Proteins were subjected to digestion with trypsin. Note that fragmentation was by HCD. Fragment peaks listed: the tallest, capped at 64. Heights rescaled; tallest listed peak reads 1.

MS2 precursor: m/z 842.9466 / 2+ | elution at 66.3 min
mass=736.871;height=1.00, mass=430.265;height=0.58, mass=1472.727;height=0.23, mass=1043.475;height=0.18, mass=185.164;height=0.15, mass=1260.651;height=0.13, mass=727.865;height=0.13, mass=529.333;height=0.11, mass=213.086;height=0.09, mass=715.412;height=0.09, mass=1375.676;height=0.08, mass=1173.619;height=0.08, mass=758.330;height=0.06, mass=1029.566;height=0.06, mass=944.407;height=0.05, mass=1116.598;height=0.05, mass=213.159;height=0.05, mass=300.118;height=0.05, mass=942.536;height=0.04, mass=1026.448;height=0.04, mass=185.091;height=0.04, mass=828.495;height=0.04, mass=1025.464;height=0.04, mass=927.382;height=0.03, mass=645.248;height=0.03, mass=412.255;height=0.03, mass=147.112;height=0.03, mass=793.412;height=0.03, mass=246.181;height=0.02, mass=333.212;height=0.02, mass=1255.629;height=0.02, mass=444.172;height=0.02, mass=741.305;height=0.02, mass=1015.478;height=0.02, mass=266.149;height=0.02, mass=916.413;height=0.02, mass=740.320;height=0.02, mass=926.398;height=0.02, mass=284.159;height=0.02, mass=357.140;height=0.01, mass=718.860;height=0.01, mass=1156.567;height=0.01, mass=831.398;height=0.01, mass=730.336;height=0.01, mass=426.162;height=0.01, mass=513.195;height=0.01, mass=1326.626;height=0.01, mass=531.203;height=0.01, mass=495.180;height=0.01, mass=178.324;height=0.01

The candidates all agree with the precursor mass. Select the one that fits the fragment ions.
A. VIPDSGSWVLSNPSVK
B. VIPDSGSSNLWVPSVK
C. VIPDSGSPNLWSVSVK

The answer is B. b and y ion matches: 14 for A, 19 for B and 12 for C.

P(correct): 0.99
Identified fragments: [(147.11, "y1"), (185.09, "internal PS"), (185.16, "a2"), (213.09, "internal PD"), (213.16, "b2"), (246.18, "y2"), (266.15, "internal VPS-H2O"), (284.16, "internal VPS"), (300.12, "internal PDS"), (333.21, "y3"), (357.14, "internal PDSG"), (412.26, "y4-H2O"), (430.27, "y4"), (444.17, "internal PDSGS"), (529.33, "y5"), (531.20, "internal PDSGSS"), (715.41, "y6"), (727.87, "y14-H2O^2"), (736.87, "y14^2"), (793.41, "y15^2"), (828.50, "y7"), (942.54, "y8"), (1029.57, "y9"), (1116.60, "y10"), (1156.57, "b11"), (1173.62, "y11"), (1255.63, "b12"), (1260.65, "y12"), (1375.68, "y13"), (1472.73, "y14")]